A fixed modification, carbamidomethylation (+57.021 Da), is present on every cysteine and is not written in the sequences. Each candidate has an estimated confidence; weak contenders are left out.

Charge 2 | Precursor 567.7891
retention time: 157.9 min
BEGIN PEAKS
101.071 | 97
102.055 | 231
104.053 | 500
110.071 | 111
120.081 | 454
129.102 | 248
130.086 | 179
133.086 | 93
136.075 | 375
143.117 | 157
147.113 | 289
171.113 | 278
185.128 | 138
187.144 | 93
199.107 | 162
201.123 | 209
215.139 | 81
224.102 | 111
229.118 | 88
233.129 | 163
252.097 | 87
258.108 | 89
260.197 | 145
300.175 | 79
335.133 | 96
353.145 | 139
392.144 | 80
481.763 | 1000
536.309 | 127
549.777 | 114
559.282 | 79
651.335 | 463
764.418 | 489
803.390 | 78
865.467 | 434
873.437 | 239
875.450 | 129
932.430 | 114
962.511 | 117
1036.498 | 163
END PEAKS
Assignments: 147.113 [y1 +K], 260.197 [y2 +L], 536.309 [y4 +EF], 651.335 [y5 +D], 764.418 [y6 +L], 865.467 [y7 +T], 962.511 [y8 +P], 481.763 [y8++], 129.102 [y1-H2O], 130.086 [y1-NH3], 252.097 [b3-H2O], 353.145 [b4-H2O], 171.113 [int PT-CO], 187.144 [int TL-CO], 199.107 [int PT], 201.123 [int LD-CO], 215.139 [int TL], 229.118 [int LD], 392.144 [int DEF], 102.055 [imm E], 120.081 [imm F]
Candidates, best first:
1. N[+0.9840]GPTLDEFLK (confidence 60%)
2. DGPTLDEFLK (confidence 35%)
More than one sequence is compatible with the scan.

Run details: Organism(s): Homo sapiens. The enzyme used for digestion was trypsin. The fragments were produced by HCD.